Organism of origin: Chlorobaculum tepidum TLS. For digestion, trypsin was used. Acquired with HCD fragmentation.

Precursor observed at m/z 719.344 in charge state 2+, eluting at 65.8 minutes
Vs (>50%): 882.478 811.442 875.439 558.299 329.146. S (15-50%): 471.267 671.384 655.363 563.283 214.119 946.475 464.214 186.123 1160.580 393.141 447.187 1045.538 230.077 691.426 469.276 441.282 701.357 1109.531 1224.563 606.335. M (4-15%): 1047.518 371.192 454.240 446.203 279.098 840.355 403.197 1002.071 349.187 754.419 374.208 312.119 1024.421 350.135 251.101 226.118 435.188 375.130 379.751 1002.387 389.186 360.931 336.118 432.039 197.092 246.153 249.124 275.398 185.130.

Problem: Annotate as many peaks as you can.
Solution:
* 186.123 = a2
* 197.092 = b2-NH3
* 214.119 = b2
* 246.153 = y2
* 312.119 = b3-NH3
* 329.146 = b3
* 350.135 = internal DYA
* 389.186 = internal AGM(ox)I
* 393.141 = internal NDY
* 454.240 = y4-NH3
* 471.267 = y4
* 558.299 = y5
* 671.384 = y6
* 754.419 = y7-CH4SO
* 811.442 = y8-CH4SO
* 875.439 = y8
* 882.478 = y9-CH4SO
* 946.475 = y9
* 1045.538 = y10-CH4SO
* 1109.531 = y10
* 1224.563 = y11

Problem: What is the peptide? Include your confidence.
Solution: VNDYAGM(ox)ISPQAR
Probability: 99%

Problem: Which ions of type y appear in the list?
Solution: y2, y4, y5, y6, y8, y9, y10 and y11.

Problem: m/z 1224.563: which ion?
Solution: You are looking at y11 at m/z 1224.563, which corresponds to the last 11 residues (DYAGMISPQAR), charge 1+.

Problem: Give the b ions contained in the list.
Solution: b2 and b3.

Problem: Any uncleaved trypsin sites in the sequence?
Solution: Zero.